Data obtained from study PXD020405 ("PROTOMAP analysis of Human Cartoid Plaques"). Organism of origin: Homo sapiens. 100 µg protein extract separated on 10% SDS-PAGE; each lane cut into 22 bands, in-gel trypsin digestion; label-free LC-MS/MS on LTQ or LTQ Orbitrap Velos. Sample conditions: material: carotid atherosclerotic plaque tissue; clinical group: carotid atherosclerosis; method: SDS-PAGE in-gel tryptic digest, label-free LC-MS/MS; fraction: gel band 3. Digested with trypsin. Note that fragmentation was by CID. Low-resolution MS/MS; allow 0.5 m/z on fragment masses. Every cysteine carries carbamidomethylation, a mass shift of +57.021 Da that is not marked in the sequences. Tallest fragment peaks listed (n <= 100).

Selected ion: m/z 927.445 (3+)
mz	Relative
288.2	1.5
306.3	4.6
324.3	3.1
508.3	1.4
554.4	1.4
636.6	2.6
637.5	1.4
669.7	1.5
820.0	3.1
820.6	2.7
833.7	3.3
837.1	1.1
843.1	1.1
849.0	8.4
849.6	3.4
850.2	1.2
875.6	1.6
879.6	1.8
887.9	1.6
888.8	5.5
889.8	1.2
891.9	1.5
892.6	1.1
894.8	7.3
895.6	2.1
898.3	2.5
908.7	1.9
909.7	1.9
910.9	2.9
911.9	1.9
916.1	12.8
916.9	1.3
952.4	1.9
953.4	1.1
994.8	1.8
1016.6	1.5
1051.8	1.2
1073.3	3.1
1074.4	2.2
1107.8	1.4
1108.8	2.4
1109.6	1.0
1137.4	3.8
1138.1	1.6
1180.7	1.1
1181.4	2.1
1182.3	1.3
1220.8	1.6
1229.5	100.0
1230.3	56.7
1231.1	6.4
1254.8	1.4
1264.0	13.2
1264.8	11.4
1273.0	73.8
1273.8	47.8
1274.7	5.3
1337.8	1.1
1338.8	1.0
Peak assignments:
* 306.3 = b3-H2O
* 324.3 = b3
* 820.0 = y21+++
* 849.0 = y22+++
* 1108.8 = y18++
* 1229.5 = y21++
* 1264.0 = y22-H2O++
* 1273.0 = y22++
Proposed peptide: VHSPSGALE[+14.0157]ECYVTEIDQDKYAVR
Confidence: toss-up, 55%
Alternatives: VHSPSGALEE[+14.0157]CYVTEIDQDKYAVR (long shot, 30%); another sequence or form (long shot, 15%)
The peaks do not settle the modification site.
From protein: Filamin-A (FLNA, P21333)
Residues: 2368-2391
Organism: Homo sapiens